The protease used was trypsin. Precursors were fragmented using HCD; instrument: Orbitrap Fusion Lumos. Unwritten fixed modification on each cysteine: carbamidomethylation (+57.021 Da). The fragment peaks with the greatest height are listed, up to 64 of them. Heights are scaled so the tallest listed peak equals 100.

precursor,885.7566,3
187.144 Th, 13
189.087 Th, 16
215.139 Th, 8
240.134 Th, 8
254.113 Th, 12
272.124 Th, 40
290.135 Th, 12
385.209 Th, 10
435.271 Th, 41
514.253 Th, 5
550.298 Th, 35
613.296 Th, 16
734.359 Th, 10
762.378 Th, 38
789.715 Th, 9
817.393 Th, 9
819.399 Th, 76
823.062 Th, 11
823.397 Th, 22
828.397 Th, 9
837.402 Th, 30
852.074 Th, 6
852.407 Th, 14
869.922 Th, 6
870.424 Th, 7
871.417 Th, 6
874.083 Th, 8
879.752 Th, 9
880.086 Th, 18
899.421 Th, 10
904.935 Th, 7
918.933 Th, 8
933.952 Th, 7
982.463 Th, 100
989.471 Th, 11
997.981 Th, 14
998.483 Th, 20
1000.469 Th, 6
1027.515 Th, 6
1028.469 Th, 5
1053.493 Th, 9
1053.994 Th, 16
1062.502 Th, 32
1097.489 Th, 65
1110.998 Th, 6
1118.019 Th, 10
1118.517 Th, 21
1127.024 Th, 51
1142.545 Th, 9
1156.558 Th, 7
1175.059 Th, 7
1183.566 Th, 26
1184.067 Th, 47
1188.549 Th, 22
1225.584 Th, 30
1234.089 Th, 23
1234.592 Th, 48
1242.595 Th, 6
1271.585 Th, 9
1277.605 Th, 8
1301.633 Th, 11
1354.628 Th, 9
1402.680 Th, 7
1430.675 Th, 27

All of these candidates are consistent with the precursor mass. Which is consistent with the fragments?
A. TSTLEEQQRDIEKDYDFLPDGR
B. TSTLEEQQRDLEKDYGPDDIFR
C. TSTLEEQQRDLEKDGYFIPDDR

Answer: B (TSTLEEQQRDLEKDYGPDDIFR).

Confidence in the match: 99%
Assigned peaks:
* 982.463 = y8
* 819.399 = y7
* 1097.489 = y9
* 1127.024 = y18^2
* 1234.592 = y20^2 isotope
* 1184.067 = y19^2 isotope
* 435.271 = y3
* 272.124 = b3-H2O
* 762.378 = y6
* 550.298 = y4
* 1062.502 = y17^2
* 1225.584 = y10
* 837.402 = b14^2
* 1430.675 = b12
* 1183.566 = y19^2
* 1234.089 = y20^2
* 823.397 = y20^3 isotope
* 1188.549 = b10
* 1118.517 = y18-NH3^2
* 998.483 = y16^2 isotope
* 880.086 = precursor-NH3^3
* 1053.994 = y17-NH3^2
* 189.087 = b2
* 613.296 = y10^2
* 852.407 = y21^3 isotope
* 997.981 = y16^2
* 187.144 = int. TL-CO
* 290.135 = b3
* 823.062 = y20^3
* 1301.633 = b11
* 989.471 = y16-NH3^2
* 1118.019 = y18-H2O^2
* 734.359 = y12^2
* 385.209 = b4-H2O
* 1354.628 = y11
* 828.397 = b14-H2O^2
* 879.752 = precursor-H2O^3
* 1053.493 = b18^2
* 918.933 = b15^2
* 215.139 = int. TL
* 1277.605 = y21^2
* 933.952 = y15^2
* 870.424 = y14^2 isotope
* 1175.059 = y19-NH3^2
* 1402.680 = a12
* 852.074 = y21^3
* 869.922 = y14^2
* 1110.998 = b19^2
* 514.253 = b5-H2O